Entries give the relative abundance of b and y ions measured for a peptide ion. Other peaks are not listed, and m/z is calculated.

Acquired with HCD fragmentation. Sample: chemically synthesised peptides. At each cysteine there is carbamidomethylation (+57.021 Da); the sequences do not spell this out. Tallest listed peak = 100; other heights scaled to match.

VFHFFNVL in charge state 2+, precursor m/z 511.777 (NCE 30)
132.102=48 (y(1))
231.170=13 (y(2))
384.203=23 (b(3))
396.695=15 (b(6)^2)
531.271=15 (b(4))
678.340=19 (b(5))
792.383=100 (b(6))
891.451=42 (b(7))

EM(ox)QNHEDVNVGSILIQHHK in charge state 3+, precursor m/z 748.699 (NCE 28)
147.113=15 (y(1))
284.172=31 (y(2))
388.232=31 (y(6)^2)
421.231=23 (y(3))
444.774=8 (y(7)^2)
488.290=15 (y(8)^2)
500.195=8 (b(8)^2)
516.801=15 (y(9)^2)
549.289=31 (y(4))
557.217=77 (b(9)^2)
566.335=8 (y(10)^2)
606.751=31 (b(10)^2)
662.373=69 (y(5))
678.778=23 (b(12)^2)
775.457=100 (y(6))
888.541=31 (y(7))
900.315=8 (b(7))
975.573=31 (y(8))
999.384=31 (b(8))
1032.595=92 (y(9))
1049.492=23 (b(18)^2)
1113.427=38 (b(9))

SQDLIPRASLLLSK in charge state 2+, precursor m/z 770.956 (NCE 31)
147.113=34 (y(1))
216.098=25 (b(2))
234.145=100 (y(2))
331.125=67 (b(3))
347.229=39 (y(3))
444.209=55 (b(4))
460.313=14 (y(4))
484.762=13 (b(9)^2)
492.814=8 (y(9)^2)
541.304=18 (b(10)^2)
549.356=2 (y(10)^2)
557.293=11 (b(5))
573.397=2 (y(5))
597.846=10 (b(11)^2)
605.898=30 (y(11)^2)
654.388=2 (b(12)^2)
663.411=10 (y(12)^2)
727.440=1 (y(13)^2)
731.466=2 (y(7))
881.484=2 (b(8))
887.567=2 (y(8))
968.516=13 (b(9))
984.620=100 (y(9))
1081.600=52 (b(10))
1097.704=21 (y(10))
1194.684=93 (b(11))
1210.788=8 (y(11))
1307.768=78 (b(12))
1325.815=24 (y(12))
1394.800=18 (b(13))

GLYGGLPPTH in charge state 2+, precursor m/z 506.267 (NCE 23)
156.077=10 (y(1))
171.113=8 (b(2))
334.176=10 (b(3))
354.177=3 (y(3))
391.198=18 (b(4))
421.214=42 (y(8)^2)
448.219=6 (b(5))
451.230=100 (y(4))
561.303=18 (b(6))
564.314=7 (y(5))
621.336=18 (y(6))
678.357=56 (y(7))
755.409=2 (b(8))
841.420=22 (y(8))

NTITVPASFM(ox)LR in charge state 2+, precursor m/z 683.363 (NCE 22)
216.098=9 (b(2))
329.182=10 (b(3))
419.218=3 (y(7)^2)
430.230=9 (b(4))
468.752=1 (y(8)^2)
529.298=7 (b(5))
575.818=4 (y(10)^2)
669.339=1 (y(5))
740.376=1 (y(6))
837.429=100 (y(7))
936.497=9 (y(8))
1037.545=26 (y(9))
1150.629=5 (y(10))

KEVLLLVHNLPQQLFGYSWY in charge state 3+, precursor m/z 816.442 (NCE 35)
182.081=100 (y(1))
258.145=12 (b(2))
357.213=17 (b(3))
368.160=78 (y(2))
455.193=21 (y(3))
466.800=11 (b(8)^2)
470.297=16 (b(4))
523.821=30 (b(9)^2)
580.364=33 (b(10)^2)
583.381=21 (b(5))
618.256=1 (y(4))
628.890=9 (b(11)^2)
675.277=1 (y(5))
692.919=33 (b(12)^2)
696.465=16 (b(6))
756.948=86 (b(13)^2)
795.534=21 (b(7))
813.490=58 (b(14)^2)
822.346=3 (y(6))
887.025=16 (b(15)^2)
915.535=26 (b(16)^2)
932.593=8 (b(8))
997.067=9 (b(17)^2)
1040.583=7 (b(18)^2)
1046.636=9 (b(9))
1159.720=36 (b(10))
1256.772=1 (b(11))

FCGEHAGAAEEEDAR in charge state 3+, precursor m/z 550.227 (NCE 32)
175.119=13 (y(1))
246.156=100 (y(2))
308.106=18 (b(2))
316.118=14 (b(5)^2)
351.637=4 (b(6)^2)
361.183=19 (y(3))
380.148=10 (b(7)^2)
415.666=8 (b(8)^2)
451.185=4 (b(9)^2)
490.226=28 (y(4))
494.170=3 (b(4))
515.706=3 (b(10)^2)
578.255=32 (y(11)^2)
580.227=2 (b(11)^2)
619.268=46 (y(5))
631.229=8 (b(5))
671.287=32 (y(13)^2)
702.266=5 (b(6))
748.311=33 (y(6))
751.302=59 (y(14)^2)
759.288=7 (b(7))
819.348=30 (y(7))
830.325=17 (b(8))
890.385=12 (y(8))
901.362=15 (b(9))
947.406=59 (y(9))
1018.444=33 (y(10))
1030.405=5 (b(10))
1155.503=4 (y(11))
1159.447=2 (b(11))